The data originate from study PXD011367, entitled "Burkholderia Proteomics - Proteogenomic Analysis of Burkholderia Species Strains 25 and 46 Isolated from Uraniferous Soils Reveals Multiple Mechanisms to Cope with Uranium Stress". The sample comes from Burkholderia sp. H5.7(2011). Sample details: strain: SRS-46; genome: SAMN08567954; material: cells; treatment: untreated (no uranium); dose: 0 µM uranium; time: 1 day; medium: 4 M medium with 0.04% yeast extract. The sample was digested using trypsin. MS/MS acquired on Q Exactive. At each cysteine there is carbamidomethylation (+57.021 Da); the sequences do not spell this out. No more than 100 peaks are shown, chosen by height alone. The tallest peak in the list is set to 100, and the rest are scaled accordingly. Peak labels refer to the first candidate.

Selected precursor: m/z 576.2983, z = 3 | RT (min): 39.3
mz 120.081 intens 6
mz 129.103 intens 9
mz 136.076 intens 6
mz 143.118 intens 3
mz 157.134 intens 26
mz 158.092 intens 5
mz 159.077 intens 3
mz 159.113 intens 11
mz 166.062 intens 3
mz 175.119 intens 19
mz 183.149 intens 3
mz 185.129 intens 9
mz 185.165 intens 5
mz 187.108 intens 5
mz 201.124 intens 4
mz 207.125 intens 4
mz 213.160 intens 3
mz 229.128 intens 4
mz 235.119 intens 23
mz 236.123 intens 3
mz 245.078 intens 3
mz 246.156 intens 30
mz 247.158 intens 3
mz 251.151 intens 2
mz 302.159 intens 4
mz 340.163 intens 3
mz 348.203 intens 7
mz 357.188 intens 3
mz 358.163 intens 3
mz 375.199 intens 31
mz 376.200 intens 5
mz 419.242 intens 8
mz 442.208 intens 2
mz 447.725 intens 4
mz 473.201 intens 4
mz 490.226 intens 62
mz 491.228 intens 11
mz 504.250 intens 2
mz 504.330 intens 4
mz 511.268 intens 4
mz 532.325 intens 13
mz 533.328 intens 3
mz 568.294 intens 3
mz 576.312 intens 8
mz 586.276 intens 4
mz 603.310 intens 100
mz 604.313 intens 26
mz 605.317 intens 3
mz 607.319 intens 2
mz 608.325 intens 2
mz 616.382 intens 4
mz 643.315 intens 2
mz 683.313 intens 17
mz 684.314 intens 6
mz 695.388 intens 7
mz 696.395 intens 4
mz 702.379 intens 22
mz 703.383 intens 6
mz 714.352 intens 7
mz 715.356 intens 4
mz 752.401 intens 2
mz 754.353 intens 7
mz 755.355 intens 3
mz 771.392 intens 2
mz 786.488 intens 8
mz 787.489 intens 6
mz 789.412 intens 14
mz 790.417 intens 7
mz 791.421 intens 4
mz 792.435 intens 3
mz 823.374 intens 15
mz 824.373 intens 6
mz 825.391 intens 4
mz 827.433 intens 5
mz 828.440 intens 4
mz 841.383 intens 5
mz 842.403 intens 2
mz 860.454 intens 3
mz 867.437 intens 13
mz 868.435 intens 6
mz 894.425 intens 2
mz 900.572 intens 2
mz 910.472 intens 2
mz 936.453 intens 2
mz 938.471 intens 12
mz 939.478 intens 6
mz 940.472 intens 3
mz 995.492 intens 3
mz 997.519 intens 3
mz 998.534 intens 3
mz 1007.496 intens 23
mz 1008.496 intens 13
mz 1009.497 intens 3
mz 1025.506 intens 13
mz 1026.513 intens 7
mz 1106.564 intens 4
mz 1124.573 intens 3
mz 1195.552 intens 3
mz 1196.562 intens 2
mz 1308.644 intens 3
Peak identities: 136.076 = Y immonium, 157.134 = a2, 158.092 = y1-NH3, 159.077 = AS internal, 159.113 = SV-CO internal, 175.119 = y1, 185.129 = b2, 185.165 = VL-CO internal, 187.108 = SV internal, 207.125 = PH-CO internal, 213.160 = VL internal, 229.128 = y2-NH3, 235.119 = PH internal, 236.123 = PH internal 13C, 245.078 = DE internal, 246.156 = y2, 247.158 = y2 13C, 251.151 = HL internal, 302.159 = y5²⁺, 348.203 = LPH internal, 357.188 = y3-H2O, 358.163 = LDE internal, 375.199 = y3, 376.200 = y3 13C, 419.242 = b4, 473.201 = y4-NH3, 490.226 = y4, 491.228 = y4 13C, 504.250 = b10-H2O²⁺, 504.330 = a5, 511.268 = PHLY internal, 532.325 = b5, 533.328 = b5 13C, 603.310 = y5, 604.313 = y5 13C, 605.317 = y5 13C2, 683.313 = PHLYGD internal, 684.314 = PHLYGD internal 13C, 695.388 = b6, 696.395 = b6 13C, 702.379 = y6, 703.383 = y6 13C, 714.352 = y13-H2O²⁺, 789.412 = y7, 790.417 = y7 13C, 791.421 = y7 13C2, 860.454 = y8, 867.437 = b8, 868.435 = b8 13C, 938.471 = b9, 939.478 = b9 13C, 1007.496 = b10-H2O, 1008.496 = b10-H2O 13C, 1009.497 = b10-H2O 13C2, 1025.506 = b10, 1026.513 = b10 13C, 1106.564 = b11-H2O, 1124.573 = b11, 1195.552 = y11, 1196.562 = y11 13C, 1308.644 = y12
Best candidate: ALPHLYGDASVLDEAR
Assignment confidence: 99%
PTMs: none
Formula: C76H119N21O25
Calculated monoisotopic mass: 1725.8686 Da
Mass error: +2.6 ppm
Share of listed intensity explained: 81%
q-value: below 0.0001
Protein match: ATP phosphoribosyltransferase regulatory subunit (hisZ, A0A102NDQ6)
Position in protein: 212-227
Neutral mass: 1725.873 Da
Order not shown by the fragments: A1-L2, P3-H4, G7-D8